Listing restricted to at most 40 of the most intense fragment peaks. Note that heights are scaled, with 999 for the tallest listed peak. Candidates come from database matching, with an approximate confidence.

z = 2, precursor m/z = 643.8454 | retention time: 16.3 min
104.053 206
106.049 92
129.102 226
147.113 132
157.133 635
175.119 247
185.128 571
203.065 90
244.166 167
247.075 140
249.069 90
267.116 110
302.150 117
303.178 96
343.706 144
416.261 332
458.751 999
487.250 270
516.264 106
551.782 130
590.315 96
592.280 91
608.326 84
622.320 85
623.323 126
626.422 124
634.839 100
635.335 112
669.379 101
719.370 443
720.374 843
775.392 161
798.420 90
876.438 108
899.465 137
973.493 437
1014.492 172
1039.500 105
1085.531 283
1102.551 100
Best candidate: ALADTENLRQR
Match confidence: 99%
Modifications: none
Calculated mass: 1285.6739 Da
Precursor mass error: +1.9 ppm
Backbone bonds with an ion: 7 of 10
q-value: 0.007
From protein: GrpE protein homolog 1, mitochondrial (GRPEL1, Q9HAV7)
Residues: 81-91
Species: Homo sapiens
Fragment ions:
mz,ion
175.119,y1
303.178,y2
343.706,y5^2
458.751,y7^2
516.264,y8^2
1102.551,y9
551.782,y9^2
608.326,y10^2
185.128,b2
669.379,y5-NH3
798.420,y6-NH3
899.465,y7-NH3
1014.492,y8-NH3
1085.531,y9-NH3
157.133,a2
634.839,precursor-H2O^2
635.335,precursor-NH3^2

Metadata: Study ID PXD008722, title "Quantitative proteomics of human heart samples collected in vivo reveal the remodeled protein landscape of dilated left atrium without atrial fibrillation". Sample from Homo sapiens. Recorded for this sample: material: right atrium biopsy; clinical group: mitral valve regurgitation; fraction: 10. Protease used: trypsin. The mass spectrometer used was Q Exactive, with HCD as the fragmentation method.